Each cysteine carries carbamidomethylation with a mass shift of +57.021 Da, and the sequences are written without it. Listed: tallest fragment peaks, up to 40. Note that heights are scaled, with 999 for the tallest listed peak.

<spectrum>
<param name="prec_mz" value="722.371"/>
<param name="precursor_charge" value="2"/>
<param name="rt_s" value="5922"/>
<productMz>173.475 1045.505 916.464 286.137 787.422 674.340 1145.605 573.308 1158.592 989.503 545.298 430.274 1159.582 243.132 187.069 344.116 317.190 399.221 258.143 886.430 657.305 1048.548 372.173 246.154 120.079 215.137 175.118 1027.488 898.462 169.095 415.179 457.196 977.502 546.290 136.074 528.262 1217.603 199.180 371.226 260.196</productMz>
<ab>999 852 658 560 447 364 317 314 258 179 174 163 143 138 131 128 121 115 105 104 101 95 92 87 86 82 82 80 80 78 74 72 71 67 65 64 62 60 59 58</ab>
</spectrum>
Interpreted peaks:
175.118	y1 +R
246.154	y2 +A
317.190	y3 +A
430.274	y4 +L
545.298	y5 +D
674.340	y6 +E
787.422	y7 +I
916.464	y8 +E
1045.505	y9 +E
1158.592	y10 +L
286.137	b3 +GDI
399.221	b4 +L
528.262	b5 +E
657.305	b6 +E
898.462	y8-18
1027.488	y9-18
258.143	a3
371.226	a4
215.137	int LE-28
243.132	int LE
372.173	int LEE
Candidate: GDILEEIEDLAAR (0.99)
Elemental formula: C61H102N16O24
Calculated mass: 1442.7253 Da
Bonds covered: 10 of 12
Protein: Dolichyl-diphosphooligosaccharide--protein glycosyltransferase subunit 2 (H4Q32_023586, A0ABQ8M8V6)
Position in protein: 159-171
Taxon: Labeo rohita
Order not shown by the fragments: G1-I3

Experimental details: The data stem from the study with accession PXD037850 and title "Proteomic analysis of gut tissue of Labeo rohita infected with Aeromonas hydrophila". The sample derives from Labeo rohita. The sample: material: intestine tissue; treatment: vehicle (PBS injection); time: 48 hours post infection. Proteolysis was carried out with trypsin. Acquisition: HCD on Orbitrap Fusion.